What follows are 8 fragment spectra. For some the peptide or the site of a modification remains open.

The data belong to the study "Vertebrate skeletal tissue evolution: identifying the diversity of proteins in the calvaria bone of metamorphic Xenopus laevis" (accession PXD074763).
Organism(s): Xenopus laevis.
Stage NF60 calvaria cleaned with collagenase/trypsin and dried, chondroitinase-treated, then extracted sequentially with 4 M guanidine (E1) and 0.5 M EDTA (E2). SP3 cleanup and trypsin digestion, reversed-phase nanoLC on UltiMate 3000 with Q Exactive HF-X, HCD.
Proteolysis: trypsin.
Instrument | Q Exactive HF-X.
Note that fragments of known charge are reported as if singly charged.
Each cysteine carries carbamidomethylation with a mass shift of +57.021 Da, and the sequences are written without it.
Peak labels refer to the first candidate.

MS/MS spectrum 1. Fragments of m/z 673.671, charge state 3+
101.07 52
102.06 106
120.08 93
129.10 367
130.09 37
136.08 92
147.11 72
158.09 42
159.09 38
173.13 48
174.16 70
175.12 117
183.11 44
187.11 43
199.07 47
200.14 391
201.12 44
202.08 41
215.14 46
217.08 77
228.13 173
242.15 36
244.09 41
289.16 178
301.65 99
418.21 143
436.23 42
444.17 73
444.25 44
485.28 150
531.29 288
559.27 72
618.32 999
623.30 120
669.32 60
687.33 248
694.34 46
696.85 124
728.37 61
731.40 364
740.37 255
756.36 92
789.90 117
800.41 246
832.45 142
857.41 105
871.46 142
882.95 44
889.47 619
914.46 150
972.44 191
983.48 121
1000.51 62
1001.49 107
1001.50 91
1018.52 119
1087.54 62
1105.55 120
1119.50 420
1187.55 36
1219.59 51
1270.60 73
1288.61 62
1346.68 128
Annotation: 175.12: y1 +R, 289.16: y2 +N, 418.21: y3 +E, 531.29: y4 +L, 618.32: y5 +S, 731.40: y6 +L, 832.45: y7 +T, 889.47: y8 +G, 1018.52: y9 +E, 1105.55: y10 +S, 1219.59: y11 +N, 444.25: b4, 559.27: b5 +D, 687.33: b6 +Q, 800.41: b7 +L, 914.46: b8 +N, 1001.49: b9 +S, 1187.55: b11 +EG, 1288.61: b12 +T, 158.09: y1-NH3, 871.46: y8-H2O, 436.23: y8-H2O²⁺, 1000.51: y9-H2O, 1087.54: y10-H2O, 669.32: b6-H2O, 983.48: b9-H2O, 1270.60: b12-H2O, 857.41: b16-NH3²⁺, 173.13: internal-LS-CO, 183.11: internal-LS-H2O, 187.11: internal-SV, 199.07: internal-SE-H2O, 200.14: internal-LN-CO, 201.12: internal-LS, 202.08: internal-NS, 215.14: internal-TL, 217.08: internal-SE, 228.13: internal-LN, 242.15: internal-QL, 244.09: internal-DQ, 101.07: immonium Q, 102.06: immonium E
Possible peptides:
* KSVEDQLNSEGTLSLENR (0.75)

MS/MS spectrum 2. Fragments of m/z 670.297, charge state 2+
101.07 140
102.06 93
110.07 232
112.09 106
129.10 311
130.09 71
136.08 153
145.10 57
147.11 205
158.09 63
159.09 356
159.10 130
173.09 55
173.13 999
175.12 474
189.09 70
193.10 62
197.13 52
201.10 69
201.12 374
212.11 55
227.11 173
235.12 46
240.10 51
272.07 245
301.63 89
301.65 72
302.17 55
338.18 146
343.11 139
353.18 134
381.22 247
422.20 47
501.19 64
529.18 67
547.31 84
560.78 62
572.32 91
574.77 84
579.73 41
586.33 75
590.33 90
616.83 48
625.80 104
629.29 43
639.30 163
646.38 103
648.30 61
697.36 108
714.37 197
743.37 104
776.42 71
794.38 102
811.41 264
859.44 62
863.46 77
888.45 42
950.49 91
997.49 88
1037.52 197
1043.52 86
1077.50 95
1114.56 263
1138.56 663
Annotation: 147.11: y1 +K, 381.22: y3 +PH, 697.36: y6 +SQT, 811.41: y7 +N, 997.49: y8 +W, 272.07: b2 +CQ(-17.03), 343.11: b3 +A, 529.18: b4 +W, 129.10: y1-H2O, 130.09: y1-NH3, 794.38: y7-NH3, 501.19: a4, 101.07: immonium Q, 110.07: immonium H, 159.09: immonium W
Possible peptides:
* CQ(-17.03)AWNSQTPHK (0.75)

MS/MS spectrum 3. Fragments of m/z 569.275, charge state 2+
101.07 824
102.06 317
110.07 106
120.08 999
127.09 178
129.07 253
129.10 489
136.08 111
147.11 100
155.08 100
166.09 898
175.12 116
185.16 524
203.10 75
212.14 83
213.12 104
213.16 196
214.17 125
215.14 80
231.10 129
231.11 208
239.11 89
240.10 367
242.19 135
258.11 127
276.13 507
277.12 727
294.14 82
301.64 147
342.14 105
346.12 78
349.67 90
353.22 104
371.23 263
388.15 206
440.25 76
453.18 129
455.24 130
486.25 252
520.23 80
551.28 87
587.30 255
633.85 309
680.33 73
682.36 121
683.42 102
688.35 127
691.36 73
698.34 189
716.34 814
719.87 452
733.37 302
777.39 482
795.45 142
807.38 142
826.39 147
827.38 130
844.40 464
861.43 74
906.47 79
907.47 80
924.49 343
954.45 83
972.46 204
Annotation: 166.09: y1 +F, 294.14: y2 +Q, 242.19: b2 +KL, 371.23: b3 +E, 486.25: b4 +D, 587.30: b5 +T, 716.34: b6 +E, 844.40: b7 +Q, 972.46: b8 +Q, 276.13: y2-H2O, 277.12: y2-NH3, 353.22: b3-H2O, 698.34: b6-H2O, 349.67: b6-H2O²⁺, 826.39: b7-H2O, 827.38: b7-NH3, 954.45: b8-H2O, 688.35: a6, 346.12: internal-EDT, 101.07: immonium Q, 102.06: immonium E, 120.08: immonium F
Possible peptides:
* KLEDTEQQF (0.99)

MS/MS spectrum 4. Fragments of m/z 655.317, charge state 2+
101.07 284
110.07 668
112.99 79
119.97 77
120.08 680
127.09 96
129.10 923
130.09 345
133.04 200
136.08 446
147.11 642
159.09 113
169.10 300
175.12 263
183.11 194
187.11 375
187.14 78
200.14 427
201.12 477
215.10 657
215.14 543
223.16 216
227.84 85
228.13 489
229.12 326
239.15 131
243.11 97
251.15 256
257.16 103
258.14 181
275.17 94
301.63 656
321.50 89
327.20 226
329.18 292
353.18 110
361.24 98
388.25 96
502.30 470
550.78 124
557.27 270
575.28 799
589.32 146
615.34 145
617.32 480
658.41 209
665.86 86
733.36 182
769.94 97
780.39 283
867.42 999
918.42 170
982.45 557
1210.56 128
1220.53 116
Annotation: 147.11: y1 +K, 275.17: y2 +Q, 388.25: y3 +I, 502.30: y4 +N, 617.32: y5 +N(+0.98), 780.39: y6 +Y, 867.42: y7 +S, 982.45: y8 +D, 1210.56: y10 +DL, 215.10: b2 +VD, 129.10: y1-H2O, 130.09: y1-NH3, 257.16: y2-H2O, 258.14: y2-NH3, 187.11: a2, 101.07: immonium Q, 136.08: immonium Y
Possible peptides:
* VDLDSYN(+0.98)NIQK (0.95)

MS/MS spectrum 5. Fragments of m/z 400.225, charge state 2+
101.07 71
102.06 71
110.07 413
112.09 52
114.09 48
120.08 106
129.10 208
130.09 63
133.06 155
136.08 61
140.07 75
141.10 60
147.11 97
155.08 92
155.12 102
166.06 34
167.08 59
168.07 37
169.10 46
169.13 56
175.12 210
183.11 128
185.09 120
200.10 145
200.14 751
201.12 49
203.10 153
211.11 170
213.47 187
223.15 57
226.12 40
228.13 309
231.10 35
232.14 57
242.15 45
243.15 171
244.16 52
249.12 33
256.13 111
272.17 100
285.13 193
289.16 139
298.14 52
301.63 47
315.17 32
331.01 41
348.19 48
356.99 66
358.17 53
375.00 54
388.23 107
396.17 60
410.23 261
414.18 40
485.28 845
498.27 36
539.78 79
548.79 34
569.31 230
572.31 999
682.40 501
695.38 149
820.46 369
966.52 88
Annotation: 175.12: y1 +R, 232.14: y2 +G, 289.16: y3 +G, 388.23: y4 +V, 485.28: y5 +P, 243.15: y5²⁺, 572.31: y6 +S, 228.13: b2 +NL, 315.17: b3 +S, 211.11: b2-NH3, 298.14: b3-NH3, 200.14: a2, 167.08: internal-SP-H2O, 183.11: internal-LS-H2O, 185.09: internal-SP, 201.12: internal-LS, 112.09: immonium R-NH3
Possible peptides:
* NLSPVGGR (0.99)

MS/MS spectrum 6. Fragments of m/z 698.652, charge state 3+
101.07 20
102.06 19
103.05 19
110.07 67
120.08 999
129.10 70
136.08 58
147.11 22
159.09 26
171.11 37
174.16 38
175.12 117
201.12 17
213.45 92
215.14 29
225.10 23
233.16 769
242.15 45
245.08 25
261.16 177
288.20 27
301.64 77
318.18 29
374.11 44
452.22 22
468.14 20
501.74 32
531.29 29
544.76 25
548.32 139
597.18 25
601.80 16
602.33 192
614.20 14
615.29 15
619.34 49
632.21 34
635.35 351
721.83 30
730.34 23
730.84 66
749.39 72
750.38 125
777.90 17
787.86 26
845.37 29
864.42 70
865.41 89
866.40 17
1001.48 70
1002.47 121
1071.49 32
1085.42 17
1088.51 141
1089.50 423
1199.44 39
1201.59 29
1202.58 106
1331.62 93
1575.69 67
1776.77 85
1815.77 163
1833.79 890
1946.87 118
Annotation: 175.12: y1 +R, 288.20: y2 +I, 548.32: y4 +PY, 635.35: y5 +S, 750.38: y6 +N(+0.98), 865.41: y7 +D, 1002.47: y8 +H, 501.74: y8²⁺, 1089.50: y9 +S, 1202.58: y10 +I, 601.80: y10²⁺, 1331.62: y11 +E, 730.84: y12²⁺ +E, 1575.69: y13 +D, 845.37: y14²⁺ +N, 1776.77: y15 +S, 1833.79: y16 +G, 1946.87: y17 +L, 261.16: b2 +FL, 318.18: b3 +G, 531.29: y4-NH3, 1071.49: y9-H2O, 721.83: y12-H2O²⁺, 1815.77: y16-H2O, 233.16: a2, 171.11: internal-LG, 201.12: internal-IS, 225.10: internal-SH, 245.08: internal-DE, 102.06: immonium E, 110.07: immonium H, 120.08: immonium F, 136.08: immonium Y
Possible peptides:
* FLGSNDEEISHDN(+0.98)SPYIR (0.98)

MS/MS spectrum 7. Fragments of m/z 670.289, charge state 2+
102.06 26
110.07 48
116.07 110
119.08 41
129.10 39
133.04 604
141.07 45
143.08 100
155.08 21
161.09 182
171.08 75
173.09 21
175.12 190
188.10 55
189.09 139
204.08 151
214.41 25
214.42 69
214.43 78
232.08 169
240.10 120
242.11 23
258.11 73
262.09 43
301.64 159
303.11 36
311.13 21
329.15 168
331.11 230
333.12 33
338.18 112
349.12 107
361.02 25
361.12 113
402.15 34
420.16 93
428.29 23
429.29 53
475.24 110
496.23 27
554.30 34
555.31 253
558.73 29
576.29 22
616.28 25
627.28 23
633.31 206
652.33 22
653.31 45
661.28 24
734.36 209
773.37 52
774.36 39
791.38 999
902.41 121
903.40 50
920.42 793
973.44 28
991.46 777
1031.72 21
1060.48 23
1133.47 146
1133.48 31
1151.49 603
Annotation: 175.12: y1 +R, 338.18: y2 +Y, 475.24: y3 +H, 576.29: y4 +T, 633.31: y5 +G, 734.36: y6 +T, 791.38: y7 +G, 920.42: y8 +E, 991.46: y9 +A, 496.23: y9²⁺, 1151.49: y10 +C, 189.09: b2 +ST, 349.12: b3 +C, 420.16: b4 +A, 616.28: y5-NH3, 773.37: y7-H2O, 774.36: y7-NH3, 902.41: y8-H2O, 903.40: y8-NH3, 973.44: y9-H2O, 1133.48: y10-H2O, 171.08: b2-H2O, 331.11: b3-H2O, 402.15: b4-H2O, 161.09: a2, 661.28: p-H2O²⁺, 204.08: internal-CA-CO, 232.08: internal-CA, 240.10: internal-AEG-H2O, 258.11: internal-AEG, 262.09: internal-TC, 333.12: internal-TCA, 361.12: internal-CAE, 102.06: immonium E, 110.07: immonium H, 133.04: immonium C(cam)
Possible peptides:
* STCAEGTGTHYR (0.99)

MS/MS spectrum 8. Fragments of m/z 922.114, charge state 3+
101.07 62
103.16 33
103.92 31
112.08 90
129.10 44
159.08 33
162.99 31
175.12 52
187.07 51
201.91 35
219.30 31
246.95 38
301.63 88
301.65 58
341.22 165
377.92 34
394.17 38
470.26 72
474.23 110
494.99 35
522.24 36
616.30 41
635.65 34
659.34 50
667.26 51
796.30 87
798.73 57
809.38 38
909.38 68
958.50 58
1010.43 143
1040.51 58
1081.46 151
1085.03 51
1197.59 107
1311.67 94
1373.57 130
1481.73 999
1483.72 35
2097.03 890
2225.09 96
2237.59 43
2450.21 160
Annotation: 175.12: y1 +R, 474.23: y4 +P(+15.99)GE, 659.34: y6 +GK, 958.50: y9 +GEL, 1311.67: y14, 1481.73: y16 +P(+15.99)G, 2097.03: y22, 2225.09: y24 +GA, 2450.21: y27 +GPA, 187.07: b2 +GE, 1197.59: y13-NH3, 1040.51: y22-NH3²⁺, 159.08: a2, 616.30: internal-P(+15.99)GFQGL, 101.07: immonium Q
Possible peptides:
* GEQGPAGAP(+15.99)GFQGLP(+15.99)GPGGAAGELGKP(+15.99)GER (0.35)